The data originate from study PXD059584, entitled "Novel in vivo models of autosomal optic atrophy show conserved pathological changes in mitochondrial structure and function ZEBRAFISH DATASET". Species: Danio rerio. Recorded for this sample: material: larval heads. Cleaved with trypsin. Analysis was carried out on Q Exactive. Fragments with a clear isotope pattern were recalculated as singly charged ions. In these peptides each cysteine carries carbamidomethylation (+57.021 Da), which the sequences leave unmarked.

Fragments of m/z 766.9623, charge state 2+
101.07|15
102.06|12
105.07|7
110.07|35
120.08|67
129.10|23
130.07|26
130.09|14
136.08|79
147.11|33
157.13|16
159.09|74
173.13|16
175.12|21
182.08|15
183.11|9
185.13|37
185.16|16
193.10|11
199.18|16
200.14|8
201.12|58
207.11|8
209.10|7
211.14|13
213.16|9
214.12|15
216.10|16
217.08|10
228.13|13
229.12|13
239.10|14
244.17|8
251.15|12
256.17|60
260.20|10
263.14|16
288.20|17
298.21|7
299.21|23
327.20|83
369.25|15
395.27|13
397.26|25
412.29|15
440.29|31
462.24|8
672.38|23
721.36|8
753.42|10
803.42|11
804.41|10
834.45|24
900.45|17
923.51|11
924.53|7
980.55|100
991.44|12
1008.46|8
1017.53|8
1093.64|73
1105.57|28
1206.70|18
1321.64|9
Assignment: LAAAILGGIDQIHIK (confidence 99%)
Elemental formula: C70H121N19O19
Monoisotopic mass: 1531.9086 Da
Residues the ladder does not order: L1-A2, G7-I9, D10-I12
Assignments:
immonium Q	101.07
immonium H	110.07
y1-H2O	129.10
y1-NH3	130.09
y1	147.11
a2	157.13
b2	185.13
AAA internal	214.12
LGG internal	228.13
b3	256.17
y2	260.20
AIL internal	298.21
a4	299.21
b4	327.20
AAIL internal	369.25
y3	397.26
a5	412.29
b5	440.29
y6	753.42
y9	980.55
y10	1093.64